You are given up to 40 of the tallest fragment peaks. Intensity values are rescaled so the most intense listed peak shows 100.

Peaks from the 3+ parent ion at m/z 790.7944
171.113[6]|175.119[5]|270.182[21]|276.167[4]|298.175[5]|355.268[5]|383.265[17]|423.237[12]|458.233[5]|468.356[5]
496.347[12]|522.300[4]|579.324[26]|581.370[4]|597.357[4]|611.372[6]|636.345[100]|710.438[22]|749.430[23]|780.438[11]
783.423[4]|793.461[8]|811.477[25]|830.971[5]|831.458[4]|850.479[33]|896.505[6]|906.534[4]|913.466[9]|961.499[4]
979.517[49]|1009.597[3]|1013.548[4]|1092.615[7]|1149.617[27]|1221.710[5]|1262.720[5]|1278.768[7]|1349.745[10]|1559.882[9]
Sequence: GLVLLDVTPLSLGIETLGGVFTR
Conf.: confident
Modified residues: none
Chemical formula: C109H184N26O32
Precursor error: +1.8 ppm
Share of listed intensity explained: 89%
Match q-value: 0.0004
From protein: Heat shock 70 kDa protein, mitochondrial, putative (Tb06.4F7.750, Q585X3)
Location: 408-430
Observed mass: 2369.361 Da
Fragment ions: 171.113 [b2]; 175.119 [y1]; 270.182 [b3]; 276.167 [y2]; 298.175 [internal VTP]; 355.268 [a4]; 383.265 [b4]; 423.237 [y3]; 468.356 [a5]; 496.347 [b5]; 522.300 [y4]; 579.324 [y5]; 581.370 [internal PLSLGI]; 611.372 [b6]; 636.345 [y6]; 710.438 [b7]; 749.430 [y7]; 780.438 [y15 2+]; 811.477 [b8]; 830.971 [y16 2+]; 850.479 [y8]; 961.499 [y9-H2O]; 979.517 [y9]; 1092.615 [y10]; 1149.617 [y11]; 1262.720 [y12]; 1278.768 [b13]; 1349.745 [y13]; 1559.882 [y15]

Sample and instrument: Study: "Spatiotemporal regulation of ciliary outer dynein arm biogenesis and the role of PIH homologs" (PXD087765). Organism(s): Trypanosoma brucei. Recorded for this sample: genotype: PIH1D1 RNAi knockdown. Protease for the digest: trypsin. The peptides were measured on TripleTOF 5600.